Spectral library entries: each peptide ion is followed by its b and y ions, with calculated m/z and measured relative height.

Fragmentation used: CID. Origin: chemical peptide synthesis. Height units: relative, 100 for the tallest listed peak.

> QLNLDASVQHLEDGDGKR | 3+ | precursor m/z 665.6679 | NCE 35
242.150 4 b2
266.646 3 y5^2+
303.214 1 y2
324.159 1 y6^2+
356.193 2 b3
360.235 8 y3
388.680 1 y7^2+
445.222 1 y8^2+
469.277 3 b4
475.262 1 y4
513.752 9 y9^2+
532.284 12 y5
553.783 1 b10^2+
577.781 5 y10^2+
584.304 3 b5
610.325 1 b11^2+
627.315 12 y11^2+
647.311 18 y6
655.341 7 b6
670.831 10 y12^2+
706.350 51 y13^2+
732.360 3 b13^2+
742.373 1 b7
760.871 1 b14^2+
763.863 100 y14^2+
776.353 7 y7
820.405 27 y15^2+
841.441 1 b8
889.437 4 y8
933.969 2 y17^2+
969.500 1 b9
1026.496 2 y9
1154.555 1 y10
1219.643 1 b11
1635.761 1 b15

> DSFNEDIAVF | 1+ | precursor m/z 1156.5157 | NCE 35
336.192 1 y3
350.135 1 b3
449.276 1 y4
464.178 1 b4
564.303 1 y5
593.220 4 b5
693.345 1 y6
708.247 3 b6
807.388 1 y7
821.331 14 b7
892.368 27 b8
954.457 1 y8
991.437 100 b9
1041.489 1 y9

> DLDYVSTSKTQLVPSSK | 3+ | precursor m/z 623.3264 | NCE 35
209.618 1 y4^2+
229.118 8 b2
234.145 1 y2
315.695 1 y6^2+
321.177 1 y3
344.145 17 b3
379.724 2 y7^2+
418.230 32 y4
430.248 4 y8^2+
494.295 15 y9^2+
505.245 4 b9^2+
507.209 16 b4
517.298 17 y5
537.811 18 y10^2+
555.769 9 b10^2+
588.335 20 y11^2+
606.277 46 b5
630.382 12 y6
631.851 69 y12^2+
676.341 20 b12^2+
681.385 79 y13^2+
693.309 6 b6
725.875 20 b13^2+
758.441 8 y7
762.917 41 y14^2+
774.401 1 b14^2+
794.357 2 b7
817.917 1 b15^2+
820.430 100 y15^2+
859.488 8 y8
861.433 1 b16^2+
881.389 6 b8
987.583 1 y9
1009.484 4 b9
1074.615 1 y10
1110.531 2 b10
1238.590 1 b11
1351.674 1 b12
1450.742 1 b13

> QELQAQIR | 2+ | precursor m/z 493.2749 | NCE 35
175.119 20 y1
244.153 1 y4^2+
258.108 25 b2
288.203 42 y2
308.182 9 y5^2+
364.724 20 y6^2+
371.193 16 b3
416.262 37 y3
429.246 1 y7^2+
487.299 100 y4
499.251 1 b4
570.288 3 b5
615.357 28 y5
698.347 2 b6
728.441 26 y6
811.431 2 b7
857.484 4 y7

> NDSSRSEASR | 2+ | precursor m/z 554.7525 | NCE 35
175.119 4 y1
230.077 2 b2
262.151 1 y2
275.135 1 y5^2+
280.625 1 b5^2+
317.109 1 b3
324.141 1 b6^2+
333.188 13 y3
353.186 1 y6^2+
396.702 3 y7^2+
404.141 1 b4
424.181 2 b8^2+
440.218 100 y8^2+
462.231 5 y4
467.697 3 b9^2+
497.731 7 y9^2+
549.263 6 y5
560.242 1 b5
647.274 2 b6
705.364 4 y6
776.317 15 b7
792.396 1 y7
847.354 4 b8
879.428 1 y8
934.386 7 b9
994.455 1 y9

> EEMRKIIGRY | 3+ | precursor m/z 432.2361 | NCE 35
182.081 4 y1
198.106 1 y3^2+
254.648 6 y4^2+
259.092 2 b2
273.621 1 b4^2+
311.190 31 y5^2+
338.182 2 y2
375.237 3 y6^2+
394.210 17 b6^2+
395.204 57 y3
450.752 2 b7^2+
453.288 6 y7^2+
479.263 1 b8^2+
508.288 100 y4
518.808 26 y8^2+
546.234 1 b4
557.313 7 b9^2+
583.329 3 y9^2+
621.372 17 y5
674.329 9 b5
749.467 1 y6
787.413 1 b6

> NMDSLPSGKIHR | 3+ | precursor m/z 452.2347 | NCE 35
175.119 1 y1
213.135 1 y3^2+
246.091 9 b2
277.182 1 y4^2+
305.693 1 y5^2+
312.178 1 y2
349.209 1 y6^2+
361.118 1 b3
397.735 9 y7^2+
425.262 1 y3
448.150 1 b4
454.277 1 y8^2+
465.721 1 b9^2+
497.793 14 y9^2+
522.263 1 b10^2+
553.357 1 y4
555.307 100 y10^2+
561.234 1 b5
590.793 1 b11^2+
610.378 1 y5
620.827 5 y11^2+
658.286 1 b6
697.410 1 y6
794.463 1 y7
802.340 1 b8

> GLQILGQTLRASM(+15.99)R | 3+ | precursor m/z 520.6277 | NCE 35
161.581 1 y2^2+
171.113 6 b2
175.119 1 y1
205.097 1 y3^2+
240.615 1 y4^2+
299.171 22 b3
318.666 5 y5^2+
322.154 1 y2
375.208 8 y6^2+
409.186 2 y3
412.255 26 b4
425.732 9 y7^2+
480.223 13 y4
489.761 14 y8^2+
525.340 7 b5
540.830 7 b10^2+
574.814 53 y10^2+
582.361 5 b6
619.864 1 b12^2+
631.356 100 y11^2+
636.325 1 y5
693.382 1 b13^2+
695.385 60 y12^2+
710.420 2 b7
749.409 1 y6
751.927 1 y13^2+
811.467 3 b8
850.456 1 y7
924.551 1 b9
978.515 1 y8

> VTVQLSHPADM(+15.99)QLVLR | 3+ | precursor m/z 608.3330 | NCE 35
175.119 1 y1
194.139 1 y3^2+
201.123 6 b2
250.681 1 y4^2+
288.203 1 y2
300.192 2 b3
314.711 1 y5^2+
387.271 4 y3
388.228 1 y6^2+
428.250 3 b4
445.742 1 y7^2+
467.261 2 b9^2+
481.260 1 y8^2+
500.355 2 y4
524.775 4 b10^2+
529.787 15 y9^2+
541.334 44 b5
598.292 12 b11^2+
598.316 12 y10^2+
628.366 6 b6
628.414 6 y5
641.832 41 y11^2+
662.322 3 b12^2+
698.374 37 y12^2+
718.864 4 b13^2+
762.404 54 y13^2+
765.425 5 b7
768.398 2 b14^2+
775.449 3 y6
811.938 100 y14^2+
824.940 1 b15^2+
862.462 23 y15^2+
862.478 23 b8
890.476 2 y7
933.515 1 b9
961.514 1 y8
1048.542 1 b10
1058.566 2 y9
1195.578 1 b11
1195.625 1 y10
1282.657 1 y11

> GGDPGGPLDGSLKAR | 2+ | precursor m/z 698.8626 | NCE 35
230.077 1 b3
246.156 1 y2
327.130 1 b4
374.251 1 y3
384.151 1 b5
430.253 1 y8^2+
441.173 2 b6
478.780 1 y9^2+
487.335 1 y4
507.291 3 y10^2+
538.226 1 b7
574.367 1 y5
576.288 1 b13^2+
584.328 100 y12^2+
631.389 13 y6
641.841 2 y13^2+
651.310 1 b8
670.352 1 y14^2+
746.416 3 y7
766.337 5 b9
823.358 1 b10
859.500 1 y8
910.390 1 b11
956.552 4 y9
1013.574 1 y10
1023.474 1 b12
1070.595 1 y11
1151.569 1 b13
1167.648 1 y12
1222.606 1 b14
1282.675 1 y13
1339.696 1 y14

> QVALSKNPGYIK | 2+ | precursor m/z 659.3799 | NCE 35
228.134 14 b2
260.197 18 y2
299.171 20 b3
314.195 1 b6^2+
371.216 1 b7^2+
410.240 1 y7^2+
412.255 10 b4
423.260 5 y3
448.253 1 b9^2+
453.756 11 y8^2+
480.282 9 y4
499.287 8 b5
510.298 13 y9^2+
529.785 6 b10^2+
545.816 100 y10^2+
577.334 87 y5
586.327 13 b11^2+
595.351 23 y11^2+
627.382 51 b6
691.377 65 y6
741.425 7 b7
819.472 37 y7
838.478 3 b8
895.500 2 b9
906.504 98 y8
1019.588 35 y9
1058.563 14 b10
1090.625 78 y10
1171.647 13 b11
1189.694 2 y11

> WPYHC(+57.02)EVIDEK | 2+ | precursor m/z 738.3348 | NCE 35
276.155 33 y2
284.139 4 b2
302.171 1 y5^2+
391.182 14 y3
437.171 1 b6^2+
447.203 15 b3
504.266 10 y4
515.237 13 y8^2+
543.247 1 b8^2+
584.262 9 b4
596.769 48 y9^2+
600.761 8 b9^2+
603.335 11 y5
645.295 68 y10^2+
665.282 4 b10^2+
732.377 1 y6
744.292 1 b5
873.335 8 b6
892.408 32 y7
972.403 17 b7
1029.467 41 y8
1085.487 26 b8
1192.530 26 y9
1200.514 100 b9
1289.583 6 y10
1329.557 19 b10